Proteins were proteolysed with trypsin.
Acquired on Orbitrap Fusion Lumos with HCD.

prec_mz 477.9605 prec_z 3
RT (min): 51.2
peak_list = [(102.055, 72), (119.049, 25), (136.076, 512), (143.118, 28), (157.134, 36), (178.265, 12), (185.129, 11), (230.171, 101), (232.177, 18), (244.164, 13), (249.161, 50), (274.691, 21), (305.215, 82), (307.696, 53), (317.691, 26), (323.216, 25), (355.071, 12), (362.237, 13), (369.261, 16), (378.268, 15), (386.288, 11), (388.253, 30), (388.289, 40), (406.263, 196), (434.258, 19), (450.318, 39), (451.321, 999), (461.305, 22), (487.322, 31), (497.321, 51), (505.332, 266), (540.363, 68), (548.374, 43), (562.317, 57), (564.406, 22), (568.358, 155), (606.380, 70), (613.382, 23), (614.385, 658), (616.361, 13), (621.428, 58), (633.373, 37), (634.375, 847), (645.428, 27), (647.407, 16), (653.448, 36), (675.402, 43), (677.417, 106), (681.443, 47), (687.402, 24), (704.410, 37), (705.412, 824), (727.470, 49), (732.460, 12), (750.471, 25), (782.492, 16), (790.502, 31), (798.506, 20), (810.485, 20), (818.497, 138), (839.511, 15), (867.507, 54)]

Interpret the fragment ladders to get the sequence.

Since the precursor at m/z 477.9605 has charge 3+, its neutral mass is 1430.860 Da.

y ladder as read from the C-terminus, with water plus a proton (19.018) as the base:
y1 451.321: +432.303 = K(+304.21)
y2 614.385: +163.064 = Y
y3 727.470: +113.085 = L/I
y4 798.506: +71.036 = A
From the end of the y ladder to the whole peptide (MH+): 633.36 = an open gap

The b ions, taken from the N-terminus, build up from a proton (1.007):
b1 406.263: +405.256 = T with the terminal +304.21
b2 505.332: +99.069 = V
b3 634.375: +129.043 = E
b4 705.412: +71.037 = A
b5 818.497: +113.085 = L/I
Spacing between the final b ion and MH+ minus water: 595.36 = possibly K(+304.21) + Y (order not shown)

Record: peptide (+304.21)-TVEALYK(+304.21), matched; mass 1430.863 Da, calculated. The ladders do not distinguish L from I.

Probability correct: 99%
Ions assigned: 451.321 [y1]; 634.375 [b3]; 705.412 [b4]; 614.385 [y2]; 136.076 [Y immonium]; 505.332 [b2]; 406.263 [b1]; 818.497 [b5]; 677.417 [a4]; 305.215 [tag ion]; 102.055 [E immonium]; 606.380 [a3]; 307.696 [y2^2]; 727.470 [y3]; 157.134 [internal-AL-28]; 790.502 [a5]; 487.322 [b2-18]; 687.402 [b4-18]; 798.506 [y4]; 378.268 [a1]; 616.361 [b3-18]; 185.129 [internal-AL]